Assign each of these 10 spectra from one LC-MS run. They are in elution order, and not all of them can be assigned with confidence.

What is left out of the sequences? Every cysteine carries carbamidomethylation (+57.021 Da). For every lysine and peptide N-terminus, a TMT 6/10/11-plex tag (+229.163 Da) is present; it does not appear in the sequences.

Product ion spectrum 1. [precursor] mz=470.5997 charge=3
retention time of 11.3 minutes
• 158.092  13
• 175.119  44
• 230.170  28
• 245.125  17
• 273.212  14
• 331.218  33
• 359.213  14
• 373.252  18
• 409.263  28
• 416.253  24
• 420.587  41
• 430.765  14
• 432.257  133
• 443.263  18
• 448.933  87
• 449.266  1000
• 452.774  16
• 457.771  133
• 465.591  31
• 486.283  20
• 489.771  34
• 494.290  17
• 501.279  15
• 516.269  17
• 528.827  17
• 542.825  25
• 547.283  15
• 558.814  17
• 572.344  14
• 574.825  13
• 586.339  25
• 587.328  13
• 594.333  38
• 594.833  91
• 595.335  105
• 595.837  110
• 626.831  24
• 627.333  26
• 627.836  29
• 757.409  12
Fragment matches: y1-NH3+ (158.092) | y1+ (175.119) | whole tag (230.170) | y2-NH3+ (245.125) | a1+ (331.218) | b1+ (359.213) | y4+ (432.257) | parent-CH4SO+++ (449.266) | y6++ (452.774) | b4++ (489.771) | y5+ (547.283) | b6++ (574.825)
Putative peptide: EM[Oxidation]KN[Deamidated]GLSR
Confidence: 90%

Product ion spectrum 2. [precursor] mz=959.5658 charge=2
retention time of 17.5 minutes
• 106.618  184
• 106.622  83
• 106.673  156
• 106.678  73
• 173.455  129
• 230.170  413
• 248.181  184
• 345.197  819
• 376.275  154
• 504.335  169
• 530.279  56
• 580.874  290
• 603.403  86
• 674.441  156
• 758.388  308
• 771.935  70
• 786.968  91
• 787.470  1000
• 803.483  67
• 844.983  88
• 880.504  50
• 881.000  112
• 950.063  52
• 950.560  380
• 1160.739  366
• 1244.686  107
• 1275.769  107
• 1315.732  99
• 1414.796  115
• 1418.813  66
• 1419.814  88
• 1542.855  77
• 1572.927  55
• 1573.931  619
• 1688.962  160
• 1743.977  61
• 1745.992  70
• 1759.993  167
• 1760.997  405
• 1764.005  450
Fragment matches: whole tag (230.170) | b1+ (345.197) | y1+ (376.275) | y2+ (504.335) | b3+ (530.279) | y6++ (580.874) | y3+ (603.403) | y4+ (674.441) | b5+ (758.388) | b10++ (771.935) | y10++ (787.470) | y5+ (803.483) | parent-H2O++ (950.560) | y6+ (1160.739) | b7+ (1244.686) | y7+ (1275.769) | b8+ (1315.732) | b9+ (1414.796) | b10+ (1542.855) | y10+ (1573.931)
Putative peptide: N[Deamidated]GQIDKEAVQK
Confidence: 99%

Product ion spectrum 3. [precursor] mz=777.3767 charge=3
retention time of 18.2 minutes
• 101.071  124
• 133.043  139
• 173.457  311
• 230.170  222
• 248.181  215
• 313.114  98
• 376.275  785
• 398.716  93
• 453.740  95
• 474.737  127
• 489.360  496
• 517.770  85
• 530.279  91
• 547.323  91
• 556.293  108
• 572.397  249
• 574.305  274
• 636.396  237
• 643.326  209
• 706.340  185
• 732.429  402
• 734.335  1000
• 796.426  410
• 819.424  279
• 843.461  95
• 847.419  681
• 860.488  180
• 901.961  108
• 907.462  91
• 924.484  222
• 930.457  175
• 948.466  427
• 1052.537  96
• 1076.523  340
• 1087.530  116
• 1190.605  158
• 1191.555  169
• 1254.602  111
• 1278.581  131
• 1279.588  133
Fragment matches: imm. Q (101.071) | imm. C(cam) (133.043) | whole tag (230.170) | y1+ (376.275) | y4++ (398.716) | y2+ (489.360) | b4-H2O+ (556.293) | y3-CH4SO+ (572.397) | b4+ (574.305) | y3+ (636.396) | a5+ (706.340) | y4-CH4SO+ (732.429) | b5+ (734.335) | y4+ (796.426) | a6+ (819.424) | b6+ (847.419) | y5-CH4SO+ (860.488) | y5-NH3+ (907.462) | y5+ (924.484) | b7-H2O+ (930.457) | b7+ (948.466) | y6+ (1052.537) | b8+ (1076.523) | y8-CH4SO+ (1190.605) | b9+ (1191.555) | y8+ (1254.602) | b10+ (1278.581) | b10+ iso1 (1279.588)
Putative peptide: GEGTCITQN[Deamidated]SQQCM[Oxidation]LK
Confidence: 98%

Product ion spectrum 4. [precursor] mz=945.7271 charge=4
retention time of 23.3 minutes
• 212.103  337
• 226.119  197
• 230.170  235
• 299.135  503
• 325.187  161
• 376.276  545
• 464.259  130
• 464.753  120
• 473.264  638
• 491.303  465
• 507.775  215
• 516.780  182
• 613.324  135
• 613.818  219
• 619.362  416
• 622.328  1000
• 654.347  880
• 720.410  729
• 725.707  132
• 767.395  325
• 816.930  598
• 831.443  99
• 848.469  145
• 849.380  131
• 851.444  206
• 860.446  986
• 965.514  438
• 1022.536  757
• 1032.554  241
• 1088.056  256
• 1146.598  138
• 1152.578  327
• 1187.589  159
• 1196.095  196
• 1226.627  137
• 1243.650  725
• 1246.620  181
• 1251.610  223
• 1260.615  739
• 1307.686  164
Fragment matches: internal-PN (212.103) | internal-PQ (226.119) | whole tag (230.170) | internal-PNS (299.135) | internal-PLN (325.187) | y1+ (376.276) | y6-H2O++ (464.259) | y6-NH3++ (464.753) | y6++ (473.264) | y2+ (491.303) | y7-H2O++ (507.775) | y7++ (516.780) | y9-H2O++ (613.324) | y9-NH3++ (613.818) | y3+ (619.362) | y9++ (622.328) | b7++ (654.347) | y4+ (720.410) | b9++ (767.395) | b10++ (816.930) | y5-NH3+ (831.443) | y5+ (848.469) | b5+ (849.380) | b11-H2O++ (851.444) | b11++ (860.446) | b13++ (965.514) | b14++ (1022.536) | y7+ (1032.554) | y8+ (1146.598) | y9-NH3+ (1226.627) | y9+ (1243.650) | b7+ (1307.686)
Putative peptide: CCGLETKPEVSPLNM[Oxidation]ESEPNSPQTQDK picked at isotope +1
Confidence: 85%
Competing matches: CCGLETKPEVSPLNMESEP[Oxidation]NSPQTQDK picked at isotope +1 (confidence 5%)
The peaks do not settle the modification site.

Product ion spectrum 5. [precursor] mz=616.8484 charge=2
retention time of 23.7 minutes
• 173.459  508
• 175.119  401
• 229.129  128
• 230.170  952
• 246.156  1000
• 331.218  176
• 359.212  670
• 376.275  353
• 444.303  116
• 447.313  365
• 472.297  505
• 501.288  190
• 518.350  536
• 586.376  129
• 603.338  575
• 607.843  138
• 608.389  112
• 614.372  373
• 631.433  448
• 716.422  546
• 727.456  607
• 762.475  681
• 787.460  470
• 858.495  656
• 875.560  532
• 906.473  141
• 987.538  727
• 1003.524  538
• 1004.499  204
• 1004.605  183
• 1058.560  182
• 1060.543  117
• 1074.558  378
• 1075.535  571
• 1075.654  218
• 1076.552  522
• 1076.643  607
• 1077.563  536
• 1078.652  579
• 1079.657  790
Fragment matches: y1+ (175.119) | y2-NH3+ (229.129) | whole tag (230.170) | y2+ (246.156) | b3+ (501.288) | a4+ (586.376) | parent-H2O++ (607.843) | b4+ (614.372) | b5+ (727.456) | b6+ (858.495) | y8+ (906.473) | b7+ (987.538)
Putative peptide: PSSILMEAR
Confidence: 99%

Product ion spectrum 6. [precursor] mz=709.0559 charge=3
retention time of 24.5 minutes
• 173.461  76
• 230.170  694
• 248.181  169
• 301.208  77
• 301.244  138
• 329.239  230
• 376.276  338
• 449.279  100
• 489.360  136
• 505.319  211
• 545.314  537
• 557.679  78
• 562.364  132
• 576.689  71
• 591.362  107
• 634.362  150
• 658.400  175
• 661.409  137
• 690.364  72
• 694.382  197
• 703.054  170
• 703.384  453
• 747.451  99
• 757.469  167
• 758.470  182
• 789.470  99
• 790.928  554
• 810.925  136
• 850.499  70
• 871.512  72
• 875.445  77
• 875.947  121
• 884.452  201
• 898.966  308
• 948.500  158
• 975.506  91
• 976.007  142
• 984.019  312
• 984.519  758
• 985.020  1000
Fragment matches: -
Putative peptide: unassigned

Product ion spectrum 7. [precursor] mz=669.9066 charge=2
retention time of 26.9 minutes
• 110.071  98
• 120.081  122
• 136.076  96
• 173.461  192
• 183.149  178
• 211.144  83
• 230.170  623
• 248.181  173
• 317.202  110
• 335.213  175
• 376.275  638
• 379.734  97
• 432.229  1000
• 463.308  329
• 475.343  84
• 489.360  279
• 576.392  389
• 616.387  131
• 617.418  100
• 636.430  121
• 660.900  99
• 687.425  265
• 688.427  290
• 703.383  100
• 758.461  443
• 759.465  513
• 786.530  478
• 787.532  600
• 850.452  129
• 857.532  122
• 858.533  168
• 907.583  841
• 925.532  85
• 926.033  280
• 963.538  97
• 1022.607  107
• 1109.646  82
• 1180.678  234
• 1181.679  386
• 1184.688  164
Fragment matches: imm. F (120.081) | whole tag (230.170) | b1+ (317.202) | y1+ (376.275) | b2+ (432.229) | y2+ (489.360) | y3+ (636.430) | parent-H2O++ (660.900) | b5+ (703.383) | b6+ (850.452) | y6+ (907.583) | b7+ (963.538) | y7+ (1022.607)
Putative peptide: SN[Deamidated]SLAFIK
Confidence: 99%

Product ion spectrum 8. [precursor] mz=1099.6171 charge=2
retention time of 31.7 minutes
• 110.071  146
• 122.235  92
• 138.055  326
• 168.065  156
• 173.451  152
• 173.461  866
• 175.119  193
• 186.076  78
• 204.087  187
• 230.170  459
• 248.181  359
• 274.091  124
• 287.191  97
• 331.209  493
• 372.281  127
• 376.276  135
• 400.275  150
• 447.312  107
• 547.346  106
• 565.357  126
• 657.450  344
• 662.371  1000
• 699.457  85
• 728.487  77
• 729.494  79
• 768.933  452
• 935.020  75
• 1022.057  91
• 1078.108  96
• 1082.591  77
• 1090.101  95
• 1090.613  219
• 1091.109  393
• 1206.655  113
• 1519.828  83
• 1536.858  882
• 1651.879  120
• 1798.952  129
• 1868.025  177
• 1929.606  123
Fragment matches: y1+ (175.119) | whole tag (230.170) | b1+ (287.191) | y3+ (331.209) | a2+ (372.281) | b2+ (400.275) | b3+ (547.346) | b4+ (662.371) | y12++ (768.933) | parent-H2O++ (1090.613) | parent-NH3++ (1091.109) | y12-NH3+ (1519.828) | y12+ (1536.858) | y13+ (1651.879) | y14+ (1798.952) | b13+ (1868.025)
Putative peptide: GIFN[Deamidated]GFSVTLKEDGVR
Confidence: 90%

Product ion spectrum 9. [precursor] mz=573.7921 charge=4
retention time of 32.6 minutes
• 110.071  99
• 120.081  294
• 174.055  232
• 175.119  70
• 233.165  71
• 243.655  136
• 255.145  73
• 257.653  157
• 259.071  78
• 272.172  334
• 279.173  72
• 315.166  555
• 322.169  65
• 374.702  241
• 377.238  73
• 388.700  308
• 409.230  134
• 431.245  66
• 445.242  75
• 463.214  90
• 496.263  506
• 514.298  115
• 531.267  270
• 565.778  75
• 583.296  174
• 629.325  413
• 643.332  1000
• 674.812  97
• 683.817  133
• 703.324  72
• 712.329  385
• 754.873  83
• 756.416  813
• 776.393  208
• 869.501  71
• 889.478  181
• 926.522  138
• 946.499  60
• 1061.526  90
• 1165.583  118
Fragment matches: imm. H (110.071) | imm. F (120.081) | y1+ (175.119) | y2-NH3+ (255.145) | b2++ (257.653) | y2+ (272.172) | b3++ (315.166) | y5++ (322.169) | b1+ (377.238) | b4++ (388.700) | y3+ (409.230) | b5++ (445.242) | y4+ (496.263) | b2+ (514.298) | b7++ (531.267) | b8-H2O++ (565.778) | b3+ (629.325) | y5+ (643.332) | b9-H2O++ (674.812) | b9++ (683.817) | b10-H2O++ (703.324) | b10++ (712.329) | y6+ (756.416) | b4+ (776.393) | y7+ (869.501) | b5+ (889.478) | y8+ (926.522) | b6+ (946.499) | b7+ (1061.526)
Putative peptide: FHDFLGDSW[Dioxidation]GILFSHPR
Confidence: 90%

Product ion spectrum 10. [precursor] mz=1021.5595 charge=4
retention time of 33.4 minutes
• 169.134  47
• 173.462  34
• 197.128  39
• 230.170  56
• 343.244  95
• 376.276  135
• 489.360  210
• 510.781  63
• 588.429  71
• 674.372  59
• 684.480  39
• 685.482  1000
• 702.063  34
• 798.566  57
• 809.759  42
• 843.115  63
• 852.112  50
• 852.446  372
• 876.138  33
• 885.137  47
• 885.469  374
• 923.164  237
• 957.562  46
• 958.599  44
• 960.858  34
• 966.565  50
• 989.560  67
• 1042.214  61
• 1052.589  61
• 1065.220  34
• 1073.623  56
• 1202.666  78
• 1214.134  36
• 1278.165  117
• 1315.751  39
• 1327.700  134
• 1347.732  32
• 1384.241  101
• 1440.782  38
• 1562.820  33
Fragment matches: internal-PV-CO (169.134) | internal-PV (197.128) | whole tag (230.170) | y4++ (343.244) | y1+ (376.276) | y2+ (489.360) | b5++ (510.781) | y3+ (588.429) | b8++ (674.372) | y4+ (685.482) | b13+++ (702.063) | y5+ (798.566) | b15+++ (809.759) | b16+++ (852.446) | b17+++ (885.469) | b18+++ (923.164) | b11-H2O++ (957.562) | y6+ (958.599) | b19+++ (960.858) | b11++ (966.565) | b21+++ (1042.214) | b13++ (1052.589) | y7+ (1073.623) | y8+ (1202.666) | b15++ (1214.134) | b16++ (1278.165) | y9+ (1315.751) | b17++ (1327.700) | b8+ (1347.732) | b18++ (1384.241) | b19++ (1440.782) | b21++ (1562.820)
Putative peptide: KTCGDVLDNLKGDCYQVLIEDCIPVLK picked at isotope +1
Confidence: 99%

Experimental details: The sample was taken from Homo sapiens. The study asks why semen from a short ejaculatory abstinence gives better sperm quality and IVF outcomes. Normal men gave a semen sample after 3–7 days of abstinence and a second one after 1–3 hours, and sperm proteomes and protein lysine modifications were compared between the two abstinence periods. Experimental condition: material: sperm from semen; clinical group: normal. The proteins underwent trypsin digestion. Acquired on Orbitrap Fusion with HCD.